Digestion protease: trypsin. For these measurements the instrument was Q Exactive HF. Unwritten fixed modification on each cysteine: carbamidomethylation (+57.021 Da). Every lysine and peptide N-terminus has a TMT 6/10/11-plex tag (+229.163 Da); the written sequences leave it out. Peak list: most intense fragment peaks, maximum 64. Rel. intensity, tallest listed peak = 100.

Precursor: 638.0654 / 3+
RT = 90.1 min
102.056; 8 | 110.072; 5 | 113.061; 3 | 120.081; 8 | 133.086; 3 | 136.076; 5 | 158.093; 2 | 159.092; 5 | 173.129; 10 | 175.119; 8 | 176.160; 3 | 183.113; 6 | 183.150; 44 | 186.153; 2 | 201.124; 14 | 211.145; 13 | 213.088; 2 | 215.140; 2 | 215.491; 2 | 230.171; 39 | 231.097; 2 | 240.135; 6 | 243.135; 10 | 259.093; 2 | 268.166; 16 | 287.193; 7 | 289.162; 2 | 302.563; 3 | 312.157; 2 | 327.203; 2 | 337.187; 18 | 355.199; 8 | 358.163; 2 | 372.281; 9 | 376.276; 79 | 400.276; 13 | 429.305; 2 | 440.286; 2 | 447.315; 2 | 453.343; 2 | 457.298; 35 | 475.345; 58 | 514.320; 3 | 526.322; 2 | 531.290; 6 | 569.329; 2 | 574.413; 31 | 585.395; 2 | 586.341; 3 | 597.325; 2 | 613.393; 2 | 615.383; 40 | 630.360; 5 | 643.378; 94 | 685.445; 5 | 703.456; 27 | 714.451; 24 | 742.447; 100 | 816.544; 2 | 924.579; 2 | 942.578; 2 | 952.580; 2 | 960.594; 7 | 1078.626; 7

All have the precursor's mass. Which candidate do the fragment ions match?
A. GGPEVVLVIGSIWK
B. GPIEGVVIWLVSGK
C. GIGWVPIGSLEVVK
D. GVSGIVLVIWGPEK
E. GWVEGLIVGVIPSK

C (GIGWVPIGSLEVVK). Matching the b and y ions to the spectrum gives 2 for A, 3 for B, 12 for C, 2 for D and 2 for E.

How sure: near certain, 99%
Assignments: immonium E 102.056, immonium W 159.092, internal SL-CO 173.129, internal SL-H2O 183.113, internal PI-CO 183.150, internal SL 201.124, internal PI 211.145, internal LE-CO 215.140, tag ion 230.171, internal LE 243.135, internal PIG 268.166, b1 287.193, internal PIGS 355.199, a2 372.281, y1 376.276, b2 400.276, a3 429.305, b3 457.298, y2 475.345, y3 574.413, internal PIGSLE 597.325, a4 615.383, b4 643.378, y4-H2O 685.445, y4 703.456, a5 714.451, b5 742.447, y5 816.544, y7-H2O 942.578, b7 952.580, y7 960.594, b9-H2O 1078.626